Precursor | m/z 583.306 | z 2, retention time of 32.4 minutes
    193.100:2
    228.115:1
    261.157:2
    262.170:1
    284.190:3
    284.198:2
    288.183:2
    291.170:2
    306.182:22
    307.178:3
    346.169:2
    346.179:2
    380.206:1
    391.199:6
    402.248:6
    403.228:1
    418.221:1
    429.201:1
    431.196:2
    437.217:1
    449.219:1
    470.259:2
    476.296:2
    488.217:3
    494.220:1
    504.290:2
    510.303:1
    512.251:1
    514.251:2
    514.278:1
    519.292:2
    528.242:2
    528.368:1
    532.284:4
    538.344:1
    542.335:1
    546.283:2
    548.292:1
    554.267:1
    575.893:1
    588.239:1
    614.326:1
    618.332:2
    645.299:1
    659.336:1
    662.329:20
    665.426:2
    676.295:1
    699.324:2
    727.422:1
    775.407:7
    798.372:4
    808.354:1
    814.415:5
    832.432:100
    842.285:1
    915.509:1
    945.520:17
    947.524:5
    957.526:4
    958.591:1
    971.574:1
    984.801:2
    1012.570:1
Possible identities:
#1 [Carbamidomethyl]-YLGLMENLR [85%]
#2 something else [15%]
Modified residues: carbamidomethylation on the N-terminus | Molecular formula: C51H84N14O15S | Theoretical neutral mass: 1164.5961 Da | Intensity explained: 69% | Cleavages seen: 5 of 8 | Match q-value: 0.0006 | From protein: Unconventional myosin-Ic (Myo1c, Q9WTI7) | Protein positions: 648-656 | Protein's organism: Mus musculus | Residues whose order the peaks leave open: M5-E6, N7-R9
Ion assignments:
    193.100:2 <a1>
    228.115:1 <?>
    261.157:2 <?>
    262.170:1 <?>
    284.190:3 <?>
    284.198:2 <internal-LGL>
    288.183:2 <?>
    291.170:2 <?>
    306.182:22 <a2>
    307.178:3 <?>
    346.169:2 <?>
    346.179:2 <?>
    380.206:1 <?>
    391.199:6 <b3>
    402.248:6 <y3>
    403.228:1 <?>
    418.221:1 <?>
    429.201:1 <?>
    431.196:2 <internal-GLME>
    437.217:1 <?>
    449.219:1 <?>
    470.259:2 <?>
    476.296:2 <?>
    488.217:3 <internal-LMEN>
    494.220:1 <?>
    504.290:2 <b4>
    510.303:1 <?>
    512.251:1 <?>
    514.251:2 <?>
    514.278:1 <?>
    519.292:2 <?>
    528.242:2 <?>
    528.368:1 <?>
    532.284:4 <?>
    538.344:1 <?>
    542.335:1 <?>
    546.283:2 <?>
    548.292:1 <?>
    554.267:1 <?>
    575.893:1 <?>
    588.239:1 <?>
    614.326:1 <?>
    618.332:2 <?>
    645.299:1 <y5-NH3>
    659.336:1 <?>
    662.329:20 <y5>
    665.426:2 <?>
    676.295:1 <?>
    699.324:2 <?>
    727.422:1 <?>
    775.407:7 <y6>
    798.372:4 <?>
    808.354:1 <?>
    814.415:5 <y7-H2O>
    832.432:100 <y7>
    842.285:1 <?>
    915.509:1 <?>
    945.520:17 <y8>
    947.524:5 <?>
    957.526:4 <?>
    958.591:1 <?>
    971.574:1 <?>
    984.801:2 <?>
    1012.570:1 <?>

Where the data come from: Material from Mus musculus was analysed. The sample: material: bone marrow myeloma cells; treatment: immunoprecipitation with anti-YBX1 antibody; extract: YBX1 immunoprecipitate, in-gel trypsin digest. The proteins were cleaved with trypsin. Which instrument and fragmentation? Q Exactive HF and CID.